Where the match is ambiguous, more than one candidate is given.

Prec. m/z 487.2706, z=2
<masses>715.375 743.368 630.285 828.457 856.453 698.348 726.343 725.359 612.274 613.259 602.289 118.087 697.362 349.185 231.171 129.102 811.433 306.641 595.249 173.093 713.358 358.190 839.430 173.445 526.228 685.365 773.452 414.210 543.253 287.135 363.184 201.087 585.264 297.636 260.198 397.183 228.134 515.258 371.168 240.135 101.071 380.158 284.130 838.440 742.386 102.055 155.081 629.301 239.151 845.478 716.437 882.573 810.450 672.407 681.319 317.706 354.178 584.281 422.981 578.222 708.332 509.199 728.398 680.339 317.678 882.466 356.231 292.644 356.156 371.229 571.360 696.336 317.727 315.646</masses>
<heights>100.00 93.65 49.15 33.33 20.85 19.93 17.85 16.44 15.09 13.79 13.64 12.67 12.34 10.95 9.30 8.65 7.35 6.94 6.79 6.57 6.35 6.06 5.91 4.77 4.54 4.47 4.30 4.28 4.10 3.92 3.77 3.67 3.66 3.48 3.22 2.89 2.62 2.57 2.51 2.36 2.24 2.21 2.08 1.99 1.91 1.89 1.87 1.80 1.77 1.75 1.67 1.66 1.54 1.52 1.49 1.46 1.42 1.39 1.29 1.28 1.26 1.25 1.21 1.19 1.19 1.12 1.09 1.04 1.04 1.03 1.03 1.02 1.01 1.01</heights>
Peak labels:
- y1 +V, 118.087
- y2 +L, 231.171
- y6, 716.437
- y7 +E, 845.478
- b3 +QER, 414.210
- b4 +E, 543.253
- b5 +S, 630.285
- b5^2, 315.646
- b6 +L, 743.368
- b7 +L, 856.453
- b3-NH3, 397.183
- b4-NH3, 526.228
- b5-H2O, 612.274
- b5-NH3, 613.259
- b5-H2O^2, 306.641
- b6-H2O, 725.359
- b6-NH3, 726.343
- b6-H2O^2, 363.184
- b7-H2O, 838.440
- b7-NH3, 839.430
- a1, 101.071
- a4, 515.258
- a5, 602.289
- a6, 715.375
- a7, 828.457
- immonium E, 102.055
Match: QERESLLV (confidence 99%)
Precursor error: +2.7 ppm; Cleavages seen: 7 of 7; Taxon: Homo sapiens; Precursor neutral mass: 972.527 Da

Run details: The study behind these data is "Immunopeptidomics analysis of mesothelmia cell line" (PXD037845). Organism(s): Homo sapiens. Enzyme field: none; sample not digested. These spectra were measured on Orbitrap Fusion.